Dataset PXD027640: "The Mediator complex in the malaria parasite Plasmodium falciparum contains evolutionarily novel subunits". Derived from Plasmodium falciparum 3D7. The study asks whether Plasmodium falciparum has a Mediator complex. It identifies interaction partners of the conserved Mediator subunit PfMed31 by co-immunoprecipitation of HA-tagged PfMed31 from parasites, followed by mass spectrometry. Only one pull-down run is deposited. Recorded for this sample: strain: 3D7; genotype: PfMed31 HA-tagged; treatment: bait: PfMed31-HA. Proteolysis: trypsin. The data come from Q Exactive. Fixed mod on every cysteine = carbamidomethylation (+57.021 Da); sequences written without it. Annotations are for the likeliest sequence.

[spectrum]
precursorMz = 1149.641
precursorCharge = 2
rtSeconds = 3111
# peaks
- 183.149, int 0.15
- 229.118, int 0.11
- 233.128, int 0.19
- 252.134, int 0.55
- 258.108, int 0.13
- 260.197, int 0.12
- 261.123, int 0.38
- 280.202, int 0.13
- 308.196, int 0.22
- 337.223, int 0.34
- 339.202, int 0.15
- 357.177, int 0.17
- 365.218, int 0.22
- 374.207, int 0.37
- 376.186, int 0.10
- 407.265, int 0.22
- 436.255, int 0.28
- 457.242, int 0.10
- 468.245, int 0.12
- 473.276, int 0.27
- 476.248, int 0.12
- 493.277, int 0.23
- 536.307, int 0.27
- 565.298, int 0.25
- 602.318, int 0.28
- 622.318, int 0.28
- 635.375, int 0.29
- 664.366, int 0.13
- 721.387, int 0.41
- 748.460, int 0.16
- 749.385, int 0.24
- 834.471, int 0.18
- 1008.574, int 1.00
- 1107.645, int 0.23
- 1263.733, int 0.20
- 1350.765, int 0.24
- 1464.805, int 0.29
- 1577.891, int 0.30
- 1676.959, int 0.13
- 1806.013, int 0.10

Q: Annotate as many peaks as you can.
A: 229.118: int. EV, 233.128: int. PY-CO, 252.134: b3, 258.108: int. QE, 260.197: y2, 261.123: int. PY, 308.196: int. PPI, 337.223: a4, 339.202: int. PIQ, 357.177: int. QEV, 365.218: b4, 374.207: int. PYI, 376.186: int. VEF, 407.265: y3, 436.255: int. PPIQ, 468.245: int. PIQE, 473.276: int. VPYI, 476.248: b5-NH3, 493.277: b5, 536.307: y4, 565.298: int. PPIQE, 602.318: int. PYIVE, 622.318: b6, 635.375: y5, 664.366: int. PPIQEV, 721.387: b7, 748.460: y6, 749.385: int. PYIVEF, 834.471: b8, 1008.574: y8, 1107.645: y9, 1263.733: y11, 1350.765: y12, 1464.805: y13, 1577.891: y14, 1676.959: y15, 1806.013: y16

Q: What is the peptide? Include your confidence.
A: GPPIQEVINSGVVPYIVEFLK - 0.99

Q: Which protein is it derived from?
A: Importin subunit alpha (PF3D7_0812400, Q8IAW0), residues 124 to 144.

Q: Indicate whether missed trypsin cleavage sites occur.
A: None present.

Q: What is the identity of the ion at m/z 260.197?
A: m/z: 260.197 | Ion: y2 | Description: the last 2 residues (LK), charge 1+